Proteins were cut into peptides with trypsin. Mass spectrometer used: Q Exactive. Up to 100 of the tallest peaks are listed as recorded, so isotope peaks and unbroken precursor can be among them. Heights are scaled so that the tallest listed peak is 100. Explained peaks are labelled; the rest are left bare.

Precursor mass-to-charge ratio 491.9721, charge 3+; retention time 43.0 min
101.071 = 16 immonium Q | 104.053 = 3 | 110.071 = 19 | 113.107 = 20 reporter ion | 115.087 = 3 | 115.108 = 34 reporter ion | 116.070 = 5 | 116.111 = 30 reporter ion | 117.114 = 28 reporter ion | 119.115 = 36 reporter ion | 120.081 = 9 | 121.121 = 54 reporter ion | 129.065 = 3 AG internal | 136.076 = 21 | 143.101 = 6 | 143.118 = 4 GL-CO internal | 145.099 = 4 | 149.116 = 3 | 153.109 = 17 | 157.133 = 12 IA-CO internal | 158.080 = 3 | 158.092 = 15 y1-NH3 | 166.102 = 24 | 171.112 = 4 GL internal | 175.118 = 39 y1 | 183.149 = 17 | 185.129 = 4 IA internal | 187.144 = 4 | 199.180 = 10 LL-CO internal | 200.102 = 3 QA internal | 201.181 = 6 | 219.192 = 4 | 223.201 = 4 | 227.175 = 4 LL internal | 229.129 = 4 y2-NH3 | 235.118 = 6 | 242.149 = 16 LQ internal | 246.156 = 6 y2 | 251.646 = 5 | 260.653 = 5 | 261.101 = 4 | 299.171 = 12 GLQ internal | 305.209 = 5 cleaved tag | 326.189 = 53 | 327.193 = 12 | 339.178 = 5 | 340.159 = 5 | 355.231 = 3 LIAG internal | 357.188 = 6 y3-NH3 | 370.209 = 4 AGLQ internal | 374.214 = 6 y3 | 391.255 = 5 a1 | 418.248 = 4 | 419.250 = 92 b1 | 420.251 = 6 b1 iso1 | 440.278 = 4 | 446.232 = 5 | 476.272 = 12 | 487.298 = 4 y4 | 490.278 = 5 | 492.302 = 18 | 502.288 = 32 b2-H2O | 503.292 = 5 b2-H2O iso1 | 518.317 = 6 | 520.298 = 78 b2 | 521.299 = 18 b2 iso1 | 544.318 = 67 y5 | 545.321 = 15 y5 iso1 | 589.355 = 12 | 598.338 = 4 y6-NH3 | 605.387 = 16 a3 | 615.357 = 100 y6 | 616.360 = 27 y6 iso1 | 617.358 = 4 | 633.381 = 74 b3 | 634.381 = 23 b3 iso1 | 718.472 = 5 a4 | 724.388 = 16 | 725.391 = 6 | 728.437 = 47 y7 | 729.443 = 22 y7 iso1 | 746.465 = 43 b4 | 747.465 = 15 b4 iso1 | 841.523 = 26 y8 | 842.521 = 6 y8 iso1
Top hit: (itraq8)-NTLLIAGLQAR
Confidence: high, 99%
Modifications: an iTRAQ 8-plex tag on the N-terminus
Chemical formula: C58[13C]7H116N19[15N]O18
Monoisotopic mass: 1472.8982 Da
Share of listed intensity explained: 77%
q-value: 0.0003
Order not fixed by the main ion series: none